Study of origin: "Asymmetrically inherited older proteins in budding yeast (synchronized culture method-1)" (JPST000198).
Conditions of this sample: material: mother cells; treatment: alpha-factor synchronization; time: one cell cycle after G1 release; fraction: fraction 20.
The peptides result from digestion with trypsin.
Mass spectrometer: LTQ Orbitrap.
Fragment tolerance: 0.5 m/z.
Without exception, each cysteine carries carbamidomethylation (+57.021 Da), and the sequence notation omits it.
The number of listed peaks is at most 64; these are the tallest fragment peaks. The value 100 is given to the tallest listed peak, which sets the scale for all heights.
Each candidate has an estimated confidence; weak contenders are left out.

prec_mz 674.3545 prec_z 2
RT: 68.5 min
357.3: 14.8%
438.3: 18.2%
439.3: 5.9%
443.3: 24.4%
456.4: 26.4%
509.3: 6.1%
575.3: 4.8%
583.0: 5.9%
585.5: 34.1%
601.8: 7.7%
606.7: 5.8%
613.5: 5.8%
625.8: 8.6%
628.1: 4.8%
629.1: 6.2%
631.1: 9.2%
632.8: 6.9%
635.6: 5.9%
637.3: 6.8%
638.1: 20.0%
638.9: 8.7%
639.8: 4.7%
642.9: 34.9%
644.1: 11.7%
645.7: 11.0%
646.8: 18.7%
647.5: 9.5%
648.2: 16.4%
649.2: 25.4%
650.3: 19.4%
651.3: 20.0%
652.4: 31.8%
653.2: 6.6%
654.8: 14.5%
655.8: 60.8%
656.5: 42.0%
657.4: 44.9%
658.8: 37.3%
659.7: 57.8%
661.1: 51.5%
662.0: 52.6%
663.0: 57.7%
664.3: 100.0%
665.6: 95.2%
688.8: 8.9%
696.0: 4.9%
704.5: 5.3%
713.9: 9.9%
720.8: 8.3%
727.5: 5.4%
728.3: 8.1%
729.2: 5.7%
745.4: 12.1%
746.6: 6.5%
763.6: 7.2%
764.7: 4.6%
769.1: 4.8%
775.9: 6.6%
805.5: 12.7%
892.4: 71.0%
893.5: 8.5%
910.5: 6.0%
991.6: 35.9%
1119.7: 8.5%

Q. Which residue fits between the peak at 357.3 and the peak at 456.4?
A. gap=99.1; residue=valine (V); residue mass=99.1

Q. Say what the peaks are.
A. 704.5 is y5, 805.5 is y6, 892.4 is y7, 991.6 is y8, 1119.7 is y9, 357.3 is b3, 456.4 is b4, 438.3 is b4-H2O, 893.5 is y7 iso1

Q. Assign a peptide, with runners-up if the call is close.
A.
1) NNQVSTLFYQK[Label:13C(6)] [near certain, 98%]